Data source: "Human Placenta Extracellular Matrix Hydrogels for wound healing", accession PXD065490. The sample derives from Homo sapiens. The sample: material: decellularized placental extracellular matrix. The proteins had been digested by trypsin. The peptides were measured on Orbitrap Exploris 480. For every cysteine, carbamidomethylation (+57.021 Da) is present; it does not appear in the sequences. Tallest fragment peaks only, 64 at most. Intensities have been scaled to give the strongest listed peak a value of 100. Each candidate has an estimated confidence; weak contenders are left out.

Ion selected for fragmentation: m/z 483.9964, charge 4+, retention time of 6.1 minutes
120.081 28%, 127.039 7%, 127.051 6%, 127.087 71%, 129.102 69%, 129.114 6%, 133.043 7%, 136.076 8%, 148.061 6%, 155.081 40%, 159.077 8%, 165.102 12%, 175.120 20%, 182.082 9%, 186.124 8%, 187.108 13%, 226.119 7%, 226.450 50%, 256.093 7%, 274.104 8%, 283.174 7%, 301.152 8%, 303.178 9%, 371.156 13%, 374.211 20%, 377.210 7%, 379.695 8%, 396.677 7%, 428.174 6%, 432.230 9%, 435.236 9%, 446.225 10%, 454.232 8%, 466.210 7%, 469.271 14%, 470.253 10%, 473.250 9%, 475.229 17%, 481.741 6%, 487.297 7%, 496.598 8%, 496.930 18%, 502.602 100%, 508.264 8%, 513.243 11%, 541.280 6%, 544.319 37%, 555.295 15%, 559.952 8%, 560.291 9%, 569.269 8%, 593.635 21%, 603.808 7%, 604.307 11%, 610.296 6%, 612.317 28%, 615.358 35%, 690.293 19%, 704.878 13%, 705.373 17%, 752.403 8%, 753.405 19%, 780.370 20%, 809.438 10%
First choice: GPTGDPGKNGDKGHAGLAGAR, probability 0.99
Molecular formula: C79H129N29O28 | Share of listed intensity explained: 56% | Bond coverage: 14 of 20 | Organism: Homo sapiens
Marked peaks:
a2 127.087
imm. R 129.114
b2 155.081
TG internal 159.077
y1 175.120
GK internal 186.124
TGD-H2O internal 256.093
TGD internal 274.104
GDK internal 301.152
y3 303.178
PTGD internal 371.156
y4 374.211
b5 428.174
y10 2+ 469.271
y15 3+ 470.253
y5 487.297
y16 3+ 502.602
y6 544.319
y12 2+ 555.295
y18 3+ 559.952
y18 3+ 13C 560.291
PGKNGD internal 569.269
y19 3+ 593.635
y13-NH3 2+ 603.808
y13-NH3 2+ 13C 604.307
y13 2+ 612.317
y7 615.358
y15 2+ 704.878
y16 2+ 753.405
y9 809.438